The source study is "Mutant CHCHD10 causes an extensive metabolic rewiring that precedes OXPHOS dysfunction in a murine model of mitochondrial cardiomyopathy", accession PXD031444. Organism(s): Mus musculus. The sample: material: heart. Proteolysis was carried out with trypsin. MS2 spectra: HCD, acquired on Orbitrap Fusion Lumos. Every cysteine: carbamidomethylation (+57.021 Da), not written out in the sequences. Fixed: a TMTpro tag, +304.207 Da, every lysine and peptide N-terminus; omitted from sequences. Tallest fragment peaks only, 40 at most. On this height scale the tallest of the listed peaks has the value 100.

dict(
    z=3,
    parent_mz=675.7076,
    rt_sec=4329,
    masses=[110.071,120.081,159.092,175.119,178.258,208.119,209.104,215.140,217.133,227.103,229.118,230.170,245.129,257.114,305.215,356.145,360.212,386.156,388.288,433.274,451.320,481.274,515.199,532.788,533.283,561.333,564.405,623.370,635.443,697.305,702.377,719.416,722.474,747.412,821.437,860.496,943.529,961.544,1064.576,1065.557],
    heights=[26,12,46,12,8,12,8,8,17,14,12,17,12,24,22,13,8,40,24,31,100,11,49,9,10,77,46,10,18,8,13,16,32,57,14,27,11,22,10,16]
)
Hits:
- QQWITPFT[-18.0106]NGDK: possible
- QQWITPFTNGD[-18.0106]K: unlikely
Too few site-determining ions to place the modification firmly.
Neutral mass: 2024.101 Da
Fragment assignments for the leading candidate: 120.081 [imm(F)], 159.092 [imm(W)], 215.140 [IT internal], 217.133 [PF-CO internal], 245.129 [PF internal], 305.215 [intact tag], 433.274 [b1], 451.320 [y1], 532.788 [y7 2+], 561.333 [b2], 623.370 [y3], 719.416 [a3], 747.412 [b3], 860.496 [b4], 943.529 [b5-H2O], 961.544 [b5], 1064.576 [y7]